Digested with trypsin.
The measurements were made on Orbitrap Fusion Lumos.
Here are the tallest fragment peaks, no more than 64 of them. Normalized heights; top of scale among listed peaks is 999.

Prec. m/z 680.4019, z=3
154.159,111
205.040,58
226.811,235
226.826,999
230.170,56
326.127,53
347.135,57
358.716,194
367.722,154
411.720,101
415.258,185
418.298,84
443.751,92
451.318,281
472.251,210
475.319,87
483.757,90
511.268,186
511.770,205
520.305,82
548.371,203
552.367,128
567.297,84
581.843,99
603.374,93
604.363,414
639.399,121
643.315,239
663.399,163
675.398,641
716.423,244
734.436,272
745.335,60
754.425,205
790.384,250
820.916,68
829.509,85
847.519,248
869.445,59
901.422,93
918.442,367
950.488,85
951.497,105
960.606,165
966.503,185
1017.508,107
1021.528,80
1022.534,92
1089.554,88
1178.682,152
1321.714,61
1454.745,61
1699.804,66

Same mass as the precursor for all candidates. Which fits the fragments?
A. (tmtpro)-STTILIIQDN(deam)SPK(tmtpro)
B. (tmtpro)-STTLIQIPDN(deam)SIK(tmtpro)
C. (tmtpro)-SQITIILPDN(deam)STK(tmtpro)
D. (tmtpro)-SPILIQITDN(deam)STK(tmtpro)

(C)
Matches (b and y ions) = 2 for A, 1 for B, 11 for C and 5 for D.

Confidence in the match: 99%
Annotation: 451.318 (y1), 552.367 (y2), 639.399 (y3), 754.425 (y4), 869.445 (y5), 966.503 (y6), 483.757 (y6++), 520.305 (b2), 734.436 (b4), 847.519 (b5), 960.606 (b6), 716.423 (b4-H2O), 829.509 (b5-H2O)